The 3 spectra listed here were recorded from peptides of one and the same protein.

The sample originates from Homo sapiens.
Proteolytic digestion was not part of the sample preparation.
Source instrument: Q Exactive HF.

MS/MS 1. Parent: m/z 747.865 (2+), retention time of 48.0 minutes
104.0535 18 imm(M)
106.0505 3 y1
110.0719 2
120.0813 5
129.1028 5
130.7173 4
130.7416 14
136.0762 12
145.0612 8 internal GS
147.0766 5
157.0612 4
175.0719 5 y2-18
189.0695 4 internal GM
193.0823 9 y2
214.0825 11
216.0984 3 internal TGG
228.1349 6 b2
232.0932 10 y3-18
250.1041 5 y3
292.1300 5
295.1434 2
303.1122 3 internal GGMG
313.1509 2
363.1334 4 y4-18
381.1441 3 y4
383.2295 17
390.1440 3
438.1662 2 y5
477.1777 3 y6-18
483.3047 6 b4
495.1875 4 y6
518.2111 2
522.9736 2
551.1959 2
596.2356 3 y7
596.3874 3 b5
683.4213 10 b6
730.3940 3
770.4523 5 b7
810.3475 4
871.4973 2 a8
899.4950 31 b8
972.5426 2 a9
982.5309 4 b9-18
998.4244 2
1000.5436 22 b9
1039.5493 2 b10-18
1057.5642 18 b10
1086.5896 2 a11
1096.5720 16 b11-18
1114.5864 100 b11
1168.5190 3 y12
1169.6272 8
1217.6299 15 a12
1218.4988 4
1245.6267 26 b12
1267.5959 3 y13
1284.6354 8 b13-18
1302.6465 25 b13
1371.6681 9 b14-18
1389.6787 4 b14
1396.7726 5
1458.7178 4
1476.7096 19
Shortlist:
1. INVRLSSETGGMGSS, 99%

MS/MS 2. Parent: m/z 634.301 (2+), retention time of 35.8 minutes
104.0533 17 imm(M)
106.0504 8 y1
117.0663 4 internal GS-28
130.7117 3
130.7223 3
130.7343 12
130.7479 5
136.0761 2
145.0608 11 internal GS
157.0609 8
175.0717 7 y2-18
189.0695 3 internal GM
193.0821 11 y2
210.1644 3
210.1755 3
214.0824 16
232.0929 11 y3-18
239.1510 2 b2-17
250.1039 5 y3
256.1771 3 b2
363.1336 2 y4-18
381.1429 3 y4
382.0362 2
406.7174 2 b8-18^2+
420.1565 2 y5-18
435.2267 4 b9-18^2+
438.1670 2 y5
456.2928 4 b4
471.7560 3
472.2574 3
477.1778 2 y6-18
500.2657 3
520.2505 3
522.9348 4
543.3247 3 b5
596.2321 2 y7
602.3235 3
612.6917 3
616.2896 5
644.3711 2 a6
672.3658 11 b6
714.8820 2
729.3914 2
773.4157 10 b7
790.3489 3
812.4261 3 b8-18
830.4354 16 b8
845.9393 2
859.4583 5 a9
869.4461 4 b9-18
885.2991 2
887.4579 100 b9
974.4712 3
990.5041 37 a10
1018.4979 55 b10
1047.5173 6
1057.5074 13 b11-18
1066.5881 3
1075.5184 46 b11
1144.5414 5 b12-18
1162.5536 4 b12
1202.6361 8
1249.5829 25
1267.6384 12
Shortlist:
1. VRLSSETGGMGSS, 99%

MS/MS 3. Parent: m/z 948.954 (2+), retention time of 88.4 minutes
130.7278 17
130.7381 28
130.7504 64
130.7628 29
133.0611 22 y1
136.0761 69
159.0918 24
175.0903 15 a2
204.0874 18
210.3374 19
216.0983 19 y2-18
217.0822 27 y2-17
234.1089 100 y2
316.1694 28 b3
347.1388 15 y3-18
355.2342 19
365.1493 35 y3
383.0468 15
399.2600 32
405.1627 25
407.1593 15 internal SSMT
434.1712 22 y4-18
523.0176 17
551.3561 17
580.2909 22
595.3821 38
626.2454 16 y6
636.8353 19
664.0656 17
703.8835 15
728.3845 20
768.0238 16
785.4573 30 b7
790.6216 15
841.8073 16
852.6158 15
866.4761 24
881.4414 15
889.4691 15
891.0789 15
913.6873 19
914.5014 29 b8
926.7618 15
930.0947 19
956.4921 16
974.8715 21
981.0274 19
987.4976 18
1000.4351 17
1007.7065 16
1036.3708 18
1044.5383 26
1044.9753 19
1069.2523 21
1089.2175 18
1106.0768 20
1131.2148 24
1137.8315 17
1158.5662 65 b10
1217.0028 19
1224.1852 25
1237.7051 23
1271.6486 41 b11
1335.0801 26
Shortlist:
1. AMIIDKLEEDISSSMTN, 99%

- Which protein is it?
  Poly(rC)-binding protein 2 (PCBP2, Q15366).

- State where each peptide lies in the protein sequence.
  AMIIDKLEEDISSSMTN (73-89), INVRLSSETGGMGSS (351-365), VRLSSETGGMGSS (353-365).

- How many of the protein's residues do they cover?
  9% (32 of 365 residues).